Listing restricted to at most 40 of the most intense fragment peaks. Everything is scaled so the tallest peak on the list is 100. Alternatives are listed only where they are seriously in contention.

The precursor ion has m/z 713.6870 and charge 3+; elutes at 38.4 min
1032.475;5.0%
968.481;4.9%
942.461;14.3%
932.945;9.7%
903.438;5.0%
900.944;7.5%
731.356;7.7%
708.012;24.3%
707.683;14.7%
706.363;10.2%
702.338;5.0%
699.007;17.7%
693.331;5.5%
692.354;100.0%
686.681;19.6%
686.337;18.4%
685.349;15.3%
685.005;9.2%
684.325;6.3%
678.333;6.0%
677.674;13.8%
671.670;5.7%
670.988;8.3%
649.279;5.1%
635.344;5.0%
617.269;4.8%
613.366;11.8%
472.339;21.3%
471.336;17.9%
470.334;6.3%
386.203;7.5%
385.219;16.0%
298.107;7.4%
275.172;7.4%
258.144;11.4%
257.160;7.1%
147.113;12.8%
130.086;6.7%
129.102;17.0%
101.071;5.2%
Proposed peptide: IRDQM(+15.99)AATEQDKTPLQQK + a sodium ion in place of a proton (+21.982 Da) (site open)
Confidence: possible, 40%
Measured neutral mass: 2138.039 Da
Fragment matches:
- immonium Q, 101.071
- y1-H2O, 129.102
- y1-NH3, 130.086
- y1, 147.113
- y2-H2O, 257.160
- y2-NH3, 258.144
- y2, 275.172
- b3, 385.219
- y3-NH3, 386.203
- y5, 613.366
- b11 2+, 649.279
- precursor-CH4SO 3+, 692.354
- precursor-H2O 3+, 707.683
- precursor-NH3 3+, 708.012
- b6, 731.356
- b8, 903.438
- b16 2+, 932.945
- b9-CH4SO, 968.481
- b9, 1032.475

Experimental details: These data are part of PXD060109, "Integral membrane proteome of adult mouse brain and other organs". Organism(s): Mus musculus. The sample: genotype: wild type; material: skeletal muscle; extract: integral membrane fraction (carbonate-extracted); time: adult. The digestion used trypsin.